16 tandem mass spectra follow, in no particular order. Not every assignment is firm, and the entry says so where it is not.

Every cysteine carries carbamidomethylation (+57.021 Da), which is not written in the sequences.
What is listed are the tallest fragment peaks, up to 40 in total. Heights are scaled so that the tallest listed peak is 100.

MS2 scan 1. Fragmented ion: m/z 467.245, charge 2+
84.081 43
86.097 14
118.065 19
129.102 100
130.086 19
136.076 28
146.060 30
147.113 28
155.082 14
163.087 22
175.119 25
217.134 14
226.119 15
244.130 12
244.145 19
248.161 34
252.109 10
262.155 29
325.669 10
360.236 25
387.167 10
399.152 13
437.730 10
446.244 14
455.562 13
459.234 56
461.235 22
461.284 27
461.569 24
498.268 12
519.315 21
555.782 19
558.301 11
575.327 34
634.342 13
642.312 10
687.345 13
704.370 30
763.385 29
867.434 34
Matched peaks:
ion	m/z
y1-H2O	129.102
imm(K-NH3)	84.081
y2	248.161
y7	763.385
y1	147.113
y5	519.315
y1-NH3	130.086
imm(L/I)	86.097
y6	634.342
Proposed sequence: [Acetyl]-KEDTGITK
Assignment confidence: fairly high, 90%
Share of listed intensity explained: 33%
Bonds covered: 5 of 7
Precursor neutral mass: 932.475 Da

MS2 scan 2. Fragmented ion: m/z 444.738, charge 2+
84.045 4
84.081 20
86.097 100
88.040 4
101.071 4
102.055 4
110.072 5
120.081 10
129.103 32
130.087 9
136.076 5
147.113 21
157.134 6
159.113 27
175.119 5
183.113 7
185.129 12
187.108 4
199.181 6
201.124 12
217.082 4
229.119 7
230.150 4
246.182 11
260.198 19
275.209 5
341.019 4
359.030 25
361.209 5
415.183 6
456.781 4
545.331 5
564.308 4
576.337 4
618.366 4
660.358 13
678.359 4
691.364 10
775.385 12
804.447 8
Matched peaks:
ion	m/z
imm(L/I)	86.097
y1-H2O	129.103
y1	147.113
imm(K-NH3)	84.081
y6	660.358
y7	775.385
a2	201.124
y2	246.182
y1-NH3	130.087
b2	229.119
N[Deamidated]LN[Deamidated]A internal	415.183
y5	545.331
Proposed sequence: IN[Deamidated]N[Deamidated]LN[Deamidated]AVK
Assignment confidence: high, 99%
Share of listed intensity explained: 55%
Bonds covered: 5 of 7
Precursor neutral mass: 887.461 Da

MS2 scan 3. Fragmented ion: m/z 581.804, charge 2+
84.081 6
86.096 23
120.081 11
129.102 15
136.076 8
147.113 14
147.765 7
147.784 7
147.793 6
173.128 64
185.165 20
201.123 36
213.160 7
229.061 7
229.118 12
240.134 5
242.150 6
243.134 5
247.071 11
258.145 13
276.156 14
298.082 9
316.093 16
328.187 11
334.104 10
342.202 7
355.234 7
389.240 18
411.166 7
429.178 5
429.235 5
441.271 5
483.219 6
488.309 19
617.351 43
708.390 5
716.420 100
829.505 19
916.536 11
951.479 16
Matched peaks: no ion series assigned
Proposed sequence: unknown
Precursor neutral mass: 1161.593 Da

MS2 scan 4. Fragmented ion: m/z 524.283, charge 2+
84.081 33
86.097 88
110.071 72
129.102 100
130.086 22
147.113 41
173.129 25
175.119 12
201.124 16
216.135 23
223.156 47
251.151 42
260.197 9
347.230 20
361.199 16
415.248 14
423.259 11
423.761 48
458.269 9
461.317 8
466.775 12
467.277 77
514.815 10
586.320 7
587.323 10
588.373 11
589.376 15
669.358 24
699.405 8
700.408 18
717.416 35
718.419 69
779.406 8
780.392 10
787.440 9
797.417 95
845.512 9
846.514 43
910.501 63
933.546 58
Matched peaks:
ion	m/z
y1-H2O	129.102
imm(L/I)	86.097
y1	147.113
imm(K-NH3)	84.081
a2	216.135
y1-NH3	130.086
y3	347.230
y2	260.197
y7-NH3	787.440
b5	586.320
Proposed sequence: KDVKN[Deamidated]N[Deamidated]SLK
Assignment confidence: fairly high, 85%
Share of listed intensity explained: 28%
Bonds covered: 4 of 8
Precursor neutral mass: 1046.551 Da

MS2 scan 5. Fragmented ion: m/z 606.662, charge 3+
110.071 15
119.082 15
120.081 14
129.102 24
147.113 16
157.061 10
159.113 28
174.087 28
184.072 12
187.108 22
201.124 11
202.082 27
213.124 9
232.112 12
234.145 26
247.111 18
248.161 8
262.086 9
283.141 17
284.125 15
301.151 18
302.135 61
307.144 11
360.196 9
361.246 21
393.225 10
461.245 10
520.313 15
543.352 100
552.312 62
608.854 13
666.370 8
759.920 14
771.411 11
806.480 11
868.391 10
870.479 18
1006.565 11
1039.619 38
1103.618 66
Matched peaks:
ion	m/z
y10	1103.618
y10++	552.312
SVD internal	302.135
y10-CH4SO	1039.619
a2	174.087
b2	202.082
y2	234.145
y1-H2O	129.102
b3	301.151
b3-H2O	283.141
y1	147.113
b3-NH3	284.125
y10-CH4SO++	520.313
y11++	608.854
b2-H2O	184.072
y9	1006.565
y12++	666.370
Proposed sequence: NSVSVDLPGEM[Oxidation]KVLVSK
Assignment confidence: high, 99%
Share of listed intensity explained: 54%
Bonds covered: 8 of 16
Protein match: Outer surface protein A (ospA, Q09089)
Precursor neutral mass: 1816.964 Da

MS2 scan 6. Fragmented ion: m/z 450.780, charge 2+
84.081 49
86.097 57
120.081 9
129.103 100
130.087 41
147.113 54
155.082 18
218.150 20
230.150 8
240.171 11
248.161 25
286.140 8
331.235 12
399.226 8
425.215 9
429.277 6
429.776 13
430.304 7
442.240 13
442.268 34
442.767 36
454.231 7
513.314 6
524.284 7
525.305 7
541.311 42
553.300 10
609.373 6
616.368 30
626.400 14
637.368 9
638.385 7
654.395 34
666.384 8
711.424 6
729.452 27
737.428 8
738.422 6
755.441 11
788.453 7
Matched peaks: no ion series assigned
Proposed sequence: unassigned
Precursor neutral mass: 899.545 Da

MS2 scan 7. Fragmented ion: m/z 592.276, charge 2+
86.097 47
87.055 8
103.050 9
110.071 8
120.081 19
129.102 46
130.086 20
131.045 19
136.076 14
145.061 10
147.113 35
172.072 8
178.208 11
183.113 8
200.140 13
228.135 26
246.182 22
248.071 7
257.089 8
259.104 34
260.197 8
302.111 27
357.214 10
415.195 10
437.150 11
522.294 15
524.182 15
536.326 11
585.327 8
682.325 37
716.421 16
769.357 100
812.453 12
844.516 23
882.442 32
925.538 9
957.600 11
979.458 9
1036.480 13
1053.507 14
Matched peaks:
ion	m/z
y6	769.357
imm(L/I)	86.097
y1-H2O	129.102
y5	682.325
y1	147.113
y7	882.442
NL internal	228.135
y2	246.182
y1-NH3	130.086
imm(F)	120.081
y4	522.294
SCFE internal	524.182
y9	1053.507
NL-CO internal	200.140
CFE internal	437.150
y3-H2O	357.214
y8-NH3	979.458
imm(N)	87.055
GN internal	172.072
SC internal	248.071
Proposed sequence: [Acetyl]-SGNLSCFEVK picked at isotope +1
Assignment confidence: medium, 65%
Alternative assignments: [Acetyl]-SGN[Deamidated]LSCFEVK, very low, 25%
Precursor neutral mass: 1182.537 Da (M+1 peak)

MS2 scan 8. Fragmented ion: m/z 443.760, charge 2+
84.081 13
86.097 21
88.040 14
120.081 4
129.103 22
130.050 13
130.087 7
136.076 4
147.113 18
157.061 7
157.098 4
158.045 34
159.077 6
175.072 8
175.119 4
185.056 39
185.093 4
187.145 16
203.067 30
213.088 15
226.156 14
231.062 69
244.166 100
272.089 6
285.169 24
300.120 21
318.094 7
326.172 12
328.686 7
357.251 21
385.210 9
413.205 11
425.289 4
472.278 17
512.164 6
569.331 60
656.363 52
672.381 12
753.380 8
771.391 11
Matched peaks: no ion series assigned
Proposed sequence: none found
Precursor neutral mass: 885.505 Da

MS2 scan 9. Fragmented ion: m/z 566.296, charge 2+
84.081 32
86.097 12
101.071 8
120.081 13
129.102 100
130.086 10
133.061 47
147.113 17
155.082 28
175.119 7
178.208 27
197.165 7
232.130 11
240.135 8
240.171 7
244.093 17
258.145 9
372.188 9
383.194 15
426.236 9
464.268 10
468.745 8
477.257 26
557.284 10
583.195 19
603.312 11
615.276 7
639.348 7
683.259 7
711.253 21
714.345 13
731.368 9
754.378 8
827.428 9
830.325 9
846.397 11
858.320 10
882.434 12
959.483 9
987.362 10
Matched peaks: no ion series assigned
Proposed sequence: unassigned
Precursor neutral mass: 1130.577 Da

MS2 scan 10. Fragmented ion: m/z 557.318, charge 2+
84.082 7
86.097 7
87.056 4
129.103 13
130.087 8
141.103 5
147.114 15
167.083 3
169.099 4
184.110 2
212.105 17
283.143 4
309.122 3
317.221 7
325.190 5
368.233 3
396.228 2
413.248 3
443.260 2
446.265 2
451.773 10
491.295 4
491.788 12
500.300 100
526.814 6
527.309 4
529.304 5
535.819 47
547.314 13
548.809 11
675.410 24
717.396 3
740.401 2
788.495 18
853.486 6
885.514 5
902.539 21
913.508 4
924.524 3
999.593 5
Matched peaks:
ion	m/z
y9++	500.300
y6	675.410
y8	902.539
y7	788.495
PN internal	212.105
y1	147.114
y5	547.314
y1-H2O	129.103
y9-NH3++	491.788
y8++	451.773
y1-NH3	130.087
imm(L/I)	86.097
imm(K-NH3)	84.082
y3	317.221
y5-H2O	529.304
b6-H2O++	325.190
y8-NH3	885.514
y9	999.593
imm(N)	87.056
y9-H2O++	491.295
y4	446.265
y8-NH3++	443.260
PN-CO internal	184.110
Proposed sequence: [Acetyl]-APNIKTEGLK picked at isotope +1
Assignment confidence: fairly high, 90%
Share of listed intensity explained: 73%
Bonds covered: 8 of 9
Precursor neutral mass: 1112.621 Da (M+1 peak)

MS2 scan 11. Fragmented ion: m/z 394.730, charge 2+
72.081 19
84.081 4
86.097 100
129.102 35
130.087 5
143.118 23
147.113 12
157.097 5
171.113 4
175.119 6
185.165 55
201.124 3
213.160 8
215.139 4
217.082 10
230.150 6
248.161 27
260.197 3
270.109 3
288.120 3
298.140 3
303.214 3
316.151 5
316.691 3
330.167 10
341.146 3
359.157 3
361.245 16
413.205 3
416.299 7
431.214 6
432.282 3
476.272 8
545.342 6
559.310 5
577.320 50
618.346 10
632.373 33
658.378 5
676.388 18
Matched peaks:
ion	m/z
imm(L/I)	86.097
y1-H2O	129.102
y2	248.161
y3	361.245
y1	147.113
y2-H2O	230.150
y1-NH3	130.087
imm(K-NH3)	84.081
y4	432.282
Proposed sequence: [Acetyl]-IAEALTK picked at isotope +1
Assignment confidence: fairly high, 90%
Share of listed intensity explained: 39%
Bonds covered: 4 of 6
Precursor neutral mass: 787.445 Da (M+1 peak)

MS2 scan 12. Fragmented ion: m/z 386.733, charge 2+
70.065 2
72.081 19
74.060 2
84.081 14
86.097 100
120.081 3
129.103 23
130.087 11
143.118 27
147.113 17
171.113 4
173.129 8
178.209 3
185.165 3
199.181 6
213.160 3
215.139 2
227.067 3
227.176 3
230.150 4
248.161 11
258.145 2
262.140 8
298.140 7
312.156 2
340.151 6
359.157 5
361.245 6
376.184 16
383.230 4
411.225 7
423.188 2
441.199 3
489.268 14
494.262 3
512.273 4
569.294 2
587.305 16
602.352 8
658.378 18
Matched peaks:
ion	m/z
imm(L/I)	86.097
a1	143.118
y1-H2O	129.103
y1	147.113
imm(K-NH3)	84.081
y1-NH3	130.087
y2	248.161
y6	602.352
y3	361.245
b1	171.113
a2	230.150
imm(P)	70.065
IT internal	215.139
b2	258.145
imm(T)	74.060
Proposed sequence: [Acetyl]-KSPGITK
Assignment confidence: high, 99%
Share of listed intensity explained: 58%
Bonds covered: 5 of 6
Precursor neutral mass: 771.451 Da

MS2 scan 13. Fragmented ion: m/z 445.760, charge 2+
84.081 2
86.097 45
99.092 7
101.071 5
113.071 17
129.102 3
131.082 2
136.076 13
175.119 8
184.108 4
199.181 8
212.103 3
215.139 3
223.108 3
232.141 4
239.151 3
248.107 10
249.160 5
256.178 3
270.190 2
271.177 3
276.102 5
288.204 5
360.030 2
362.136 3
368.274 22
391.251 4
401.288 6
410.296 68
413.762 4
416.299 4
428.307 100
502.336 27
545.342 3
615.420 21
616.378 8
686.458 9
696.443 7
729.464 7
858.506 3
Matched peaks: no ion series assigned
Proposed sequence: not identified
Precursor neutral mass: 889.505 Da

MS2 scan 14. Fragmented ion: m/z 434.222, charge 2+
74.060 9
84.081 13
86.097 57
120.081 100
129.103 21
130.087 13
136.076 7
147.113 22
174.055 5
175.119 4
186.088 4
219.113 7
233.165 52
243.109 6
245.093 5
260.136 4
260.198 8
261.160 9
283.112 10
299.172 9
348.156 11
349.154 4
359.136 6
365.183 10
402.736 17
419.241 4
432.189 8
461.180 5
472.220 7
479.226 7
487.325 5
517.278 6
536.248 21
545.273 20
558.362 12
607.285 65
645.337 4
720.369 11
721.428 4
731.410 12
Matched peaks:
ion	m/z
imm(F)	120.081
y5	607.285
imm(L/I)	86.097
a2	233.165
y4	536.248
y6	720.369
b2	261.160
b4	479.226
Proposed sequence: FIAM[Oxidation]RN[Deamidated]V
Assignment confidence: high, 99%
Share of listed intensity explained: 53%
Bonds covered: 4 of 6
Precursor neutral mass: 866.429 Da

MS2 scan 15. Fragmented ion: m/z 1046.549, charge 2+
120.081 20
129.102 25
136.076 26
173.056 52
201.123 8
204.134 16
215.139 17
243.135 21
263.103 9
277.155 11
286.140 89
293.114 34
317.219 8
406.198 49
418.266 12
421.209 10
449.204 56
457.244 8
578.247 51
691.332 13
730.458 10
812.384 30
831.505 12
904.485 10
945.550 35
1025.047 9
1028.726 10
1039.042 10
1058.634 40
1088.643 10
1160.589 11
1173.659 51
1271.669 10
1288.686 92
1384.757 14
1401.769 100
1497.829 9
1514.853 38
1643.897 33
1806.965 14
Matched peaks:
ion	m/z
y13	1401.769
y12	1288.686
y11	1173.659
LYE internal	406.198
y10	1058.634
y14	1514.853
y9	945.550
YE internal	293.114
y15	1643.897
imm(Y)	136.076
y1-H2O	129.102
EI internal	243.135
TL internal	215.139
y2	204.134
y16	1806.965
y8	831.505
y4	418.266
LY internal	277.155
y12-NH3	1271.669
y7	730.458
y14-NH3	1497.829
VT internal	201.123
y3	317.219
Proposed sequence: [Acetyl]-ELYEILDDINTGRVTLGK picked at isotope +1
Assignment confidence: fairly high, 90%
Share of listed intensity explained: 62%
Bonds covered: 13 of 17
Precursor neutral mass: 2091.083 Da (M+1 peak)

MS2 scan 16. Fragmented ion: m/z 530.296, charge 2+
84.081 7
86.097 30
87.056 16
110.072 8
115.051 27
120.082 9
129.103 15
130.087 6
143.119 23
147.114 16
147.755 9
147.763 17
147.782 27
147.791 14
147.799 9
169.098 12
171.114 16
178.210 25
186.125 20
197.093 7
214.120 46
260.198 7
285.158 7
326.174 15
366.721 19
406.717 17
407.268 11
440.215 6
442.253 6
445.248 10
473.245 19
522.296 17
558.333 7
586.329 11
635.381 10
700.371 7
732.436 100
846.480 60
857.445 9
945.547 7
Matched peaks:
ion	m/z
y6	732.436
y7	846.480
VN internal	214.120
imm(L/I)	86.097
VN-CO internal	186.125
y6++	366.721
PLDF internal	473.245
y4	522.296
y1	147.114
imm(N)	87.056
y1-H2O	129.103
PLD internal	326.174
PLDFL internal	586.329
y3	407.268
y5	635.381
imm(F)	120.082
imm(K-NH3)	84.081
y8	945.547
y2	260.198
y1-NH3	130.087
NPLD internal	440.215
Proposed sequence: [Acetyl]-AVNPLDFLK picked at isotope +1
Assignment confidence: fairly high, 90%
Share of listed intensity explained: 63%
Bonds covered: 8 of 8
Precursor neutral mass: 1058.577 Da (M+1 peak)

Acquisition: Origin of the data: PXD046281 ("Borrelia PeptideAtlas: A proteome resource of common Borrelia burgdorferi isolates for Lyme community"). The sample material stems from Borreliella burgdorferi.